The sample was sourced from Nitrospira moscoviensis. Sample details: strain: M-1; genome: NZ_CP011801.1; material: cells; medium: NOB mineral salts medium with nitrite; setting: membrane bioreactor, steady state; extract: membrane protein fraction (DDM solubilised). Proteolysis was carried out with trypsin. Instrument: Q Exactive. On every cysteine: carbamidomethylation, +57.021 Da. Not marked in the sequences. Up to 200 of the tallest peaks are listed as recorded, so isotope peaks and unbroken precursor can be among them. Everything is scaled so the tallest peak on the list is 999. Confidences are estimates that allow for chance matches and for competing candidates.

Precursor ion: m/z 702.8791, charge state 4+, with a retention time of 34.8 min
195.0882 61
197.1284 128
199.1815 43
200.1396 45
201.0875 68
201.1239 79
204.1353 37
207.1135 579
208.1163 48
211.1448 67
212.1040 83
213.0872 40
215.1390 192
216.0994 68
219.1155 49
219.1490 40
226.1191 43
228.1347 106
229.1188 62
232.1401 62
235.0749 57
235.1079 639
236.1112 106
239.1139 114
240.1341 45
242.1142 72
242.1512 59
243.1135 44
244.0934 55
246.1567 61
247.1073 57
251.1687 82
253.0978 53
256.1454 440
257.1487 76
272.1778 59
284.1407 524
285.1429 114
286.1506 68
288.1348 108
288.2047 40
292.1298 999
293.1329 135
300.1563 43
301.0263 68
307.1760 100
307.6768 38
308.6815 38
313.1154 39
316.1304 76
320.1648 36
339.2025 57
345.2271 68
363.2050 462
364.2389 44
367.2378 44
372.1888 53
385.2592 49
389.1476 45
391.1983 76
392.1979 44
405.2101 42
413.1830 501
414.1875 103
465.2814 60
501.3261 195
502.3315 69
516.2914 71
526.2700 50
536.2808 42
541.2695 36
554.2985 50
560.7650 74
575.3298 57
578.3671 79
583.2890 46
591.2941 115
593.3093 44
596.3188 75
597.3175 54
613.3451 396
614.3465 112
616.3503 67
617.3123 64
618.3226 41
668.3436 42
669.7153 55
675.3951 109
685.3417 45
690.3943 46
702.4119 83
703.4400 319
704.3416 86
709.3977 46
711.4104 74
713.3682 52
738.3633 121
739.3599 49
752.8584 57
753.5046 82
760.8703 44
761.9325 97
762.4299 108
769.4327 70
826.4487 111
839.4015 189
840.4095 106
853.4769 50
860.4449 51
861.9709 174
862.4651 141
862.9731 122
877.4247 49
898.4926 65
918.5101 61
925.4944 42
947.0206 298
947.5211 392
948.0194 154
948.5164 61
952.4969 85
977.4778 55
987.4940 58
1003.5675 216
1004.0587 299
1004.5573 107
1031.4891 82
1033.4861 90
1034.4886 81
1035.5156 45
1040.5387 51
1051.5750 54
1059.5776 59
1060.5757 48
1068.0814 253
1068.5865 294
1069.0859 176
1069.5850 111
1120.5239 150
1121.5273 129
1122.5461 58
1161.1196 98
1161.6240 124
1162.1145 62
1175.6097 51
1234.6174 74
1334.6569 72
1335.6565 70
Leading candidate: YAGVPWELGLAETHQTLVLNDLRGR (confident, 99%)
Elemental formula: C126H198N36O37
Theoretical neutral mass: 2807.4719 Da
Bonds covered: 16 of 24
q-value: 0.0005
Organism: Nitrospira moscoviensis
Fragment annotation: 207.1135 (a2), 208.1163 (a2+i), 228.1347 (internal AGV), 232.1401 (y2), 235.1079 (b2), 236.1112 (b2+i), 242.1512 (internal GLA), 251.1687 (y4²⁺), 292.1298 (b3), 293.1329 (b3+i), 300.1563 (internal ELG), 363.2050 (a4), 391.1983 (b4), 392.1979 (b4+i), 413.1830 (internal PWE), 414.1875 (internal PWE+i), 501.3261 (y4), 502.3315 (y4+i), 526.2700 (internal PWEL), 583.2890 (internal PWELG), 616.3503 (y5), 711.4104 (y12²⁺), 713.3682 (y6-NH3), 761.9325 (y13²⁺), 762.4299 (y13²⁺+i), 826.4487 (y14²⁺), 861.9709 (y15²⁺), 862.4651 (y15²⁺+i), 862.9731 (y15²⁺+2i), 877.4247 (b16²⁺), 918.5101 (y16²⁺), 947.0206 (y17²⁺), 947.5211 (y17²⁺+i), 948.0194 (y17²⁺+2i), 948.5164 (y17²⁺+3i), 1003.5675 (y18²⁺), 1059.5776 (y19-NH3²⁺), 1068.0814 (y19²⁺), 1068.5865 (y19²⁺+i), 1069.0859 (y19²⁺+2i), 1069.5850 (y19²⁺+3i), 1161.1196 (y20²⁺), 1161.6240 (y20²⁺+i)
Probable co-eluting peptide: LLHTLMNESM(+15.99)VWTLSGHTFWTER (4+, m/z 702.10): 405.2101 (y3), 465.2814 (b4), 578.3671 (b5), 591.2941 (y4), 738.3633 (y5), 839.4015 (y6), 952.4969 (b8), 1033.4861 (y8), 1120.5239 (y9), 1334.6569 (y11)